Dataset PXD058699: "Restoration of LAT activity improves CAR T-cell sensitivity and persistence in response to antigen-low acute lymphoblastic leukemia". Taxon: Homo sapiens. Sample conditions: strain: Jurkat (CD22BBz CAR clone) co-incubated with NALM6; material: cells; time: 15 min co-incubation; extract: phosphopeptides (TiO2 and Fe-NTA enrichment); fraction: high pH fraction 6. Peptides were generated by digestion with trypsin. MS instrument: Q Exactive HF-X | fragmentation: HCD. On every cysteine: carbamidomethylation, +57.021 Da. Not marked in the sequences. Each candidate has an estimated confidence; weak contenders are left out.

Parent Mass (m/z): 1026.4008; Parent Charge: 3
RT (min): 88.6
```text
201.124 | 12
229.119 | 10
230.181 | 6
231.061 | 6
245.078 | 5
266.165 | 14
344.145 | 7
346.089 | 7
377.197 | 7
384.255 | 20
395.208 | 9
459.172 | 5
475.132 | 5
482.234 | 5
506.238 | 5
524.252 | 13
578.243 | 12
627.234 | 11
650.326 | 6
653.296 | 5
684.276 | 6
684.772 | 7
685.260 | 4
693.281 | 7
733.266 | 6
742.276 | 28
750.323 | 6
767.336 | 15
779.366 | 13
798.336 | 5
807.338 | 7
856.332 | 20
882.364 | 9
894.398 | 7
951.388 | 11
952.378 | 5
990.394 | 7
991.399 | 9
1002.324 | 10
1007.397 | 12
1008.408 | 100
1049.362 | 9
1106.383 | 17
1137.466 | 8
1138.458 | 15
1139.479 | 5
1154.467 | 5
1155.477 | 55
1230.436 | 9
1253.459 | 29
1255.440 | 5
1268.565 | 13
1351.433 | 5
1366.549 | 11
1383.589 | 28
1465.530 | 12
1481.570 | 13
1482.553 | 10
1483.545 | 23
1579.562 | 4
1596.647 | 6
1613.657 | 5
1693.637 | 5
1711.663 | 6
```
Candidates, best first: {"K(+4.03)PAT(+79.97)PAEDDEDDDIDLFGS(+79.97)DNEEEDK(+4.03)": "very high"}
Formula: C119H171[2H]8N29O62P2
Precursor mass error: +2.7 ppm
Matched intensity: 85%
Bond coverage: 19 of 25
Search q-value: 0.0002
Protein match: Elongation factor 1-delta (EEF1D, P29692)
Position in protein: 144-169
Residues the ladder does not order: K1-P2, A3-T4, P5-A6, D9-E10, D25-K26
Peaks accounted for: y_9-H3PO4+ 1008.408, y_10-H3PO4+ 1155.477, y_10+ 1253.459, y_12-H3PO4+ 1383.589, b_13++ 742.276, b_13+ 1483.545, b_4-H3PO4+ 384.255, b_15++ 856.332, y_9+ 1106.383, y_6+ 767.336, b_10+ 1138.458, y_2+ 266.165, y_4+ 524.252, y_11-H3PO4+ 1268.565, b_7+ 779.366, y_12+ 1481.570, y_10-H3PO4++ 578.243, int DI-CO 201.124, b_13-H2O+ 1465.530, y_8-H3PO4+ 951.388, y_10++ 627.234, y_11+ 1366.549, int DI 229.119, y_3+ 395.208, b_9-H2O+ 991.399, y_8+ 1049.362, y_7+ 882.364, y_3-H2O+ 377.197, b_13-H3PO4++ 693.281, b_8+ 894.398, int DDI 344.145, b_12++ 684.772, b_15-H3PO4++ 807.338, int DDD 346.089, b_14+ 1596.647, b_2+ 230.181, b_6+ 650.326, int DD 231.061, b_13-H2O++ 733.266, b_15+ 1711.663, int ED 245.078, y_5+ 653.296, b_4+ 482.234, b_15-H2O+ 1693.637, y_4-H2O+ 506.238, int DDED 475.132, int DDDI 459.172